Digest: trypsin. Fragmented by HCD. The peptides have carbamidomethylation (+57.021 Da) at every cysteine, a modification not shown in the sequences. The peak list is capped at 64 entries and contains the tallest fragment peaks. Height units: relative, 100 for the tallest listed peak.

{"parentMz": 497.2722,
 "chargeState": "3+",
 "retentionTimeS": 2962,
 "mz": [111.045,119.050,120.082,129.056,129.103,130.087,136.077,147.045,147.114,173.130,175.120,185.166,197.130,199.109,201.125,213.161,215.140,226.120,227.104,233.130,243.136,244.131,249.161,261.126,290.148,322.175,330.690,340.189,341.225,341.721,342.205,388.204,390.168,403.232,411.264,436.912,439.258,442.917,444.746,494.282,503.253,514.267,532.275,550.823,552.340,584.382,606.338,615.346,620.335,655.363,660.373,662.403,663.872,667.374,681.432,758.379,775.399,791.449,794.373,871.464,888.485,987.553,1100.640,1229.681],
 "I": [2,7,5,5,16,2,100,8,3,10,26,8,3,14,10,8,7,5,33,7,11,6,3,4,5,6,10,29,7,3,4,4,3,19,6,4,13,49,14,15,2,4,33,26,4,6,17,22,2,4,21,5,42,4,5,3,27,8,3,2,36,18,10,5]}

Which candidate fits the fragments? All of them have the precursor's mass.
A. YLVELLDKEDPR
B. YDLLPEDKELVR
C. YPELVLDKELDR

The answer is C.

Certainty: 99%
What each peak is: 175.120 -> y1 +R | 290.148 -> y2 +D | 403.232 -> y3 +L | 532.275 -> y4 +E | 660.373 -> y5 +K | 330.690 -> y5²⁺ | 775.399 -> y6 +D | 388.204 -> y6²⁺ | 888.485 -> y7 +L | 444.746 -> y7²⁺ | 987.553 -> y8 +V | 494.282 -> y8²⁺ | 1100.640 -> y9 +L | 550.823 -> y9²⁺ | 1229.681 -> y10 +E | 615.346 -> y10²⁺ | 663.872 -> y11²⁺ +P | 442.917 -> y11³⁺ | 261.126 -> b2 +YP | 390.168 -> b3 +E | 503.253 -> b4 +L | 514.267 -> y4-H2O | 322.175 -> y5-NH3²⁺ | 758.379 -> y6-NH3 | 871.464 -> y7-NH3 | 606.338 -> y10-H2O²⁺ | 655.363 -> y11-NH3²⁺ | 233.130 -> a2 | 185.166 -> LV-CO internal | 199.109 -> PE-CO internal | 213.161 -> LV internal | 215.140 -> EL-CO internal | 227.104 -> PE internal | 243.136 -> EL internal | 244.131 -> DK internal | 340.189 -> PEL internal | 342.205 -> ELV internal | 439.258 -> PELV internal | 552.340 -> PELVL internal | 667.374 -> PELVLD internal | 136.077 -> imm(Y)